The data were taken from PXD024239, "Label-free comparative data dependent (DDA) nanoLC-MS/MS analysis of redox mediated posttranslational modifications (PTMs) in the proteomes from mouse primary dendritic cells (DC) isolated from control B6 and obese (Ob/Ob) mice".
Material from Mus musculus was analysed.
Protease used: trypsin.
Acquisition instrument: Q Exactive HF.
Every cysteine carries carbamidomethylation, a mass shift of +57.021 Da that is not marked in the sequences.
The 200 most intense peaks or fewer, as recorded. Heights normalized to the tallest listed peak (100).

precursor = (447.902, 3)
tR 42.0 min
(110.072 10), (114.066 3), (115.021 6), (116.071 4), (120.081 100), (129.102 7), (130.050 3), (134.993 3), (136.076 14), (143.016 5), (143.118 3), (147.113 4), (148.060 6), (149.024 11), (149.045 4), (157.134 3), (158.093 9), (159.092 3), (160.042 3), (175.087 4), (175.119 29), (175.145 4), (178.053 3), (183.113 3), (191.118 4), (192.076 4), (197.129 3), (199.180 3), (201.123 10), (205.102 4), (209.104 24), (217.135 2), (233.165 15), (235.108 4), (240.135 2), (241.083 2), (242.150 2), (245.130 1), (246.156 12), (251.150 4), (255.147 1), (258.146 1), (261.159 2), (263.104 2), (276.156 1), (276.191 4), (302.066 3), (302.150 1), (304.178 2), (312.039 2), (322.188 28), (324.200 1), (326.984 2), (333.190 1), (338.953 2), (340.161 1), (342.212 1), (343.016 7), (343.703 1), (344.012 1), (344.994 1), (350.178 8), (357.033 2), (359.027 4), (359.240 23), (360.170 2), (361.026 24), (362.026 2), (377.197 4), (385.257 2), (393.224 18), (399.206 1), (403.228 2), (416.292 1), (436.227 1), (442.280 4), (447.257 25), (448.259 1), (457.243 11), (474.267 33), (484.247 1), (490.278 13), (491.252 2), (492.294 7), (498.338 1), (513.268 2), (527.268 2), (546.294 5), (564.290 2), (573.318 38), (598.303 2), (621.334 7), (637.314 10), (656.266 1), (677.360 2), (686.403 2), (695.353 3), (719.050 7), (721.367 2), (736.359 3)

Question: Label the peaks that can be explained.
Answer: y1 +R (175.119); y2 +A (246.156); y3 +L (359.240); y4 +D (474.267); y5 +F (621.334); y6 +D (736.359); b2 +AH (209.104); b3 +L (322.188); b4 +A (393.224); b5 +V (492.294); b7 +ND (721.367); y1-NH3 (158.093); y3-NH3 (342.212); y4-NH3 (457.243); y6-NH3 2+ (360.170); b3-H2O (304.178); int DF-CO (235.108); int HL (251.150); int DF (263.104); imm(H) (110.072); imm(F) (120.081)

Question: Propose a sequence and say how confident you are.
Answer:
- AHLAVNDFDLAR 99%

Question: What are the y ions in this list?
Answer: y1, y2, y3, y4, y5 and y6.

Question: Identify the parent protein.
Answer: Peptidyl-prolyl cis-trans isomerase FKBP4 (Fkbp4, P30416), residues 362 to 373.

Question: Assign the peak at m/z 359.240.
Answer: Peak at m/z 359.240, assigned y3: the last 3 residues (LAR), charge 1+.